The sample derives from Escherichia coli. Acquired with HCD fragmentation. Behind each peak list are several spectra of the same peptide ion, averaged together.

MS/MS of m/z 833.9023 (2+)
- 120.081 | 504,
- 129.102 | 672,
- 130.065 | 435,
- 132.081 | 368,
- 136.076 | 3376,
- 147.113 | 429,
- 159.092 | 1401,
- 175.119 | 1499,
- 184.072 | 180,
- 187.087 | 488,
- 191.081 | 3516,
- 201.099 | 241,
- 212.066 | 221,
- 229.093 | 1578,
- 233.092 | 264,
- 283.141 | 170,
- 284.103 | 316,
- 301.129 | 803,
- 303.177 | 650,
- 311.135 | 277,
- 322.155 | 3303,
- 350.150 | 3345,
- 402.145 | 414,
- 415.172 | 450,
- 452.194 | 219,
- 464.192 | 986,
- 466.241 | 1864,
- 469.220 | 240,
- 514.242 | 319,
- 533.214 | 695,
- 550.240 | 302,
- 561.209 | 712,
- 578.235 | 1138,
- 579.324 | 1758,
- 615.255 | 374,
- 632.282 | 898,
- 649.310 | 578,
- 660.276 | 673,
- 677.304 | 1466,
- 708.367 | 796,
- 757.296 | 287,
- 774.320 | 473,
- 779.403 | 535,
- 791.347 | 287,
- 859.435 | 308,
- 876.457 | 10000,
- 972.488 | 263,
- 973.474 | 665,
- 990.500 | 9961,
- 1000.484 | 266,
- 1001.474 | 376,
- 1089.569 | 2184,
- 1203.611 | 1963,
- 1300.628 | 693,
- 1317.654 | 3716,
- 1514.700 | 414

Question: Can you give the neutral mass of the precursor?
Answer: The expression (m/z − 1.00728) × 2 evaluates to 1665.790 Da.

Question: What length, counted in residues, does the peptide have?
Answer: The peptide is 13 residues long.

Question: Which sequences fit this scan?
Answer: YWNNVNPAEIYQR
Conf.: very strong
Other candidates: none found

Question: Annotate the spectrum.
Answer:
immonium Y 136.076
immonium W 159.092
y1+ 175.119
NN-CO internal 201.099
NN internal 229.093
NPA internal 283.141
WN internal 301.129
y2+ 303.177
a2+ 322.155
b2+ 350.150
WNN internal 415.172
b3+ 464.192
y3+ 466.241
WNNV internal 514.242
a4+ 550.240
b4-NH3+ 561.209
b4+ 578.235
y4+ 579.324
a5+ 649.310
b5-NH3+ 660.276
b5+ 677.304
y5+ 708.367
b6-NH3+ 774.320
y6+ 779.403
b6+ 791.347
y7-NH3+ 859.435
y7+ 876.457
y8-H2O+ 972.488
y8-NH3+ 973.474
y8+ 990.500
y9+ 1089.569
y10+ 1203.611
y11-NH3+ 1300.628
y11+ 1317.654

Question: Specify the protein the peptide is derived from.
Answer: Putative oxidoreductase YgfK (ygfK, Q46811), residues 861 to 873.

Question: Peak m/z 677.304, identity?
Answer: You are looking at b5+ at m/z 677.304, which corresponds to the first 5 residues (YWNNV), charge 1+.

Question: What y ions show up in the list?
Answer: y1, y2, y3, y4, y5, y6, y7, y8, y9, y10 and y11.

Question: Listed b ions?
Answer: b2, b3, b4, b5 and b6.